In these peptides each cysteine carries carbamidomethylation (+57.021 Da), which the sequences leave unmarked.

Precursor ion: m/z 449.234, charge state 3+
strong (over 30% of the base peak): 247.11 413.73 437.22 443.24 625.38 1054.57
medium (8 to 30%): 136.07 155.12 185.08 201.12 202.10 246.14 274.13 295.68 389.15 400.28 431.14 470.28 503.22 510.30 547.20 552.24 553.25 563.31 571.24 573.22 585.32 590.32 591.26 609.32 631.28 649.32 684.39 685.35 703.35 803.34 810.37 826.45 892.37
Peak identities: 400.28 [y3]; 625.38 [y5]; 826.45 [y7]; 413.73 [y7 2+]; 470.28 [y8 2+]; 1054.57 [y9]; 609.32 [y10 2+]; 389.15 [b3-H2O]; 503.22 [b4-NH3]; 443.24 [prec-H2O 3+]; 136.07 [imm Y]
Matches:
  QYDISNPQKPR (confident)
Modifications: none; Order not shown by the fragments: S5-N6, P7-Q8, K9-R11

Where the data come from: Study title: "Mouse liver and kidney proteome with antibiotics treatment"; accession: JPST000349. Taxon: Mus musculus. Experimental condition: material: kidney. The protein sample was treated with trypsin for digestion. The instrument in this experiment was TripleTOF 5600.